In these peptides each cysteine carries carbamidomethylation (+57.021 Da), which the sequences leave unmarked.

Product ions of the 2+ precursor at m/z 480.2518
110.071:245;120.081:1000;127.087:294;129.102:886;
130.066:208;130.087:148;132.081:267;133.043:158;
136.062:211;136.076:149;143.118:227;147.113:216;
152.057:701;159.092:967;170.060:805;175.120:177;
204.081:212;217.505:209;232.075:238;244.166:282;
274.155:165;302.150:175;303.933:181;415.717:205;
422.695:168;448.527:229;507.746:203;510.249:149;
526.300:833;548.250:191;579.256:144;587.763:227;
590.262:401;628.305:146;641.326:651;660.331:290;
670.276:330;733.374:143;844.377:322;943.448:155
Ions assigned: {"120.081": "imm F", "129.102": "y1-H2O", "130.087": "y1-NH3", "147.113": "y1", "244.166": "y2", "302.150": "b2-NH3", "526.300": "y5", "641.326": "y6"}
Possible sequences: {"FK[Carbamyl]DPNAPK": "85%", "[Carbamyl]-FKDPNAPK": "5%"}
PTMs: carbamylation on K2
Precursor error: +1.9 ppm
Bonds covered: 4 of 7
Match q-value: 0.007
Order taken from the database: F1-K2, P4-A6

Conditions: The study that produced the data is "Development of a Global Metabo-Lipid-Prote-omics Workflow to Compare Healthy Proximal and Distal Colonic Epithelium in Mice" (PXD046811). The sample was prepared from Mus musculus. Conditions of this sample: genotype: wild type; health: healthy. The digest was prepared with trypsin. Spectra from Q Exactive HF-X, fragmentation method HCD.